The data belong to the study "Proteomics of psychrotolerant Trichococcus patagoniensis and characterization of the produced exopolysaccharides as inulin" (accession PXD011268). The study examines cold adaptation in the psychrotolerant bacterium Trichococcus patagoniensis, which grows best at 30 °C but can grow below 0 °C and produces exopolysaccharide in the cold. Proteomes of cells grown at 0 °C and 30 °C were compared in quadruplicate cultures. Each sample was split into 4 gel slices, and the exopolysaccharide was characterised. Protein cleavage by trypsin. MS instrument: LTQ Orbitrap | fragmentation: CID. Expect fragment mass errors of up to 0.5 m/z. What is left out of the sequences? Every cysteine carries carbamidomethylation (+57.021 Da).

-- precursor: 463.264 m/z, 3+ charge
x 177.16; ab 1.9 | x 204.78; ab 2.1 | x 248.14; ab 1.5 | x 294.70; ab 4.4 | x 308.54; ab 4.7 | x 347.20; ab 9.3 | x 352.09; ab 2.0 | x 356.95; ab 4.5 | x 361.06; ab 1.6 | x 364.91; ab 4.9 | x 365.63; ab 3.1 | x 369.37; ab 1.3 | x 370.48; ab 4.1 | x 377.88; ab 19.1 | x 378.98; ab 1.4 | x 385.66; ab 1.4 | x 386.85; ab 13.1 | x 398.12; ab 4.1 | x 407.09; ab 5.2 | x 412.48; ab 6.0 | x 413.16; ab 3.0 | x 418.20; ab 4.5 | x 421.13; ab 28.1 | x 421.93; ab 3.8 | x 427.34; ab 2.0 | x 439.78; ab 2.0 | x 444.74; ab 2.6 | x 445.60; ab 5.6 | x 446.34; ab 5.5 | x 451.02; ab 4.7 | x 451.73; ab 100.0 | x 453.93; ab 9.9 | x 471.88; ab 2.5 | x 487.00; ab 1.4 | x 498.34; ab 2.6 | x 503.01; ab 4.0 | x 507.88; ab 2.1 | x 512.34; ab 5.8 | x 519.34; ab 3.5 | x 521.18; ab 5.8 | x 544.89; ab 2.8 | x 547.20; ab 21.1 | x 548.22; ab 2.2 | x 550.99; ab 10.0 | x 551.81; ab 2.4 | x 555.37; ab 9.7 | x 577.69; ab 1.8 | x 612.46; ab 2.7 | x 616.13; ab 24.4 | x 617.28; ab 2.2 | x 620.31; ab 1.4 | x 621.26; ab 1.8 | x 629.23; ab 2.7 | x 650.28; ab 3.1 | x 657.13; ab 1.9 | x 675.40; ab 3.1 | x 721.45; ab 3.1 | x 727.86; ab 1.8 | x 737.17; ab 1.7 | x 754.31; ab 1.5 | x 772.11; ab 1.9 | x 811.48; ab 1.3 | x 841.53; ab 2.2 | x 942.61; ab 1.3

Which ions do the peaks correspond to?
347.20 y3+, 446.34 y4+, 547.20 y5+, 675.40 y6+, 386.85 y7++, 398.12 b3+, 616.13 b5+, 841.53 b7+, 421.13 b7++, 471.88 b8++, 521.18 b9++, 377.88 y7-H2O++, 555.37 y10-H2O++, 548.22 y5+ 13C, 617.28 b5+ 13C

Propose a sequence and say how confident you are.
LFHFAPQTVISK
How sure: 0.99

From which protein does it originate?
Glycosyl transferase family 2 (C8U37_102138, A0A2T5IQD1), residues 192 to 203.